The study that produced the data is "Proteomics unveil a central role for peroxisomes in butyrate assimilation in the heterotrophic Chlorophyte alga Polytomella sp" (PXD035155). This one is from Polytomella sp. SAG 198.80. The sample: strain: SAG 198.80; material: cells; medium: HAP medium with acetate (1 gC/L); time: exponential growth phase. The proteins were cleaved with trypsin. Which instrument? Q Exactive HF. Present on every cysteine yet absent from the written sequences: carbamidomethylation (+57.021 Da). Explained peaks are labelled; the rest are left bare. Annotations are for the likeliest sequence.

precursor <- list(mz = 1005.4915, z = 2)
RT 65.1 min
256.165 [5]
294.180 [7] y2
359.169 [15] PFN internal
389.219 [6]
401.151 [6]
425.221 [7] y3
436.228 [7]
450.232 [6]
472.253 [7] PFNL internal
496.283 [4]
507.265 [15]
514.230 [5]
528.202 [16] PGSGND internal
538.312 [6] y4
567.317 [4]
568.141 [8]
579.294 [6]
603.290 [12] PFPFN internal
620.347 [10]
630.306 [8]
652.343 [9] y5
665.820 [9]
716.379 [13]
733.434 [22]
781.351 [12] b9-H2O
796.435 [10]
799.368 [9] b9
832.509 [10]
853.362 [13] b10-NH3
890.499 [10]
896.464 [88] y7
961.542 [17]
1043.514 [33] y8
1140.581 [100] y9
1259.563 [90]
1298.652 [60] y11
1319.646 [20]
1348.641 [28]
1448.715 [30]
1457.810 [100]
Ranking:
- APGSGNDISAPFPFNLMFK 90%
Error: -1.6 ppm
Share of listed intensity explained: 47%
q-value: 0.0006
Order not fixed by the main ion series: A1-I8, P13-F14, F18-K19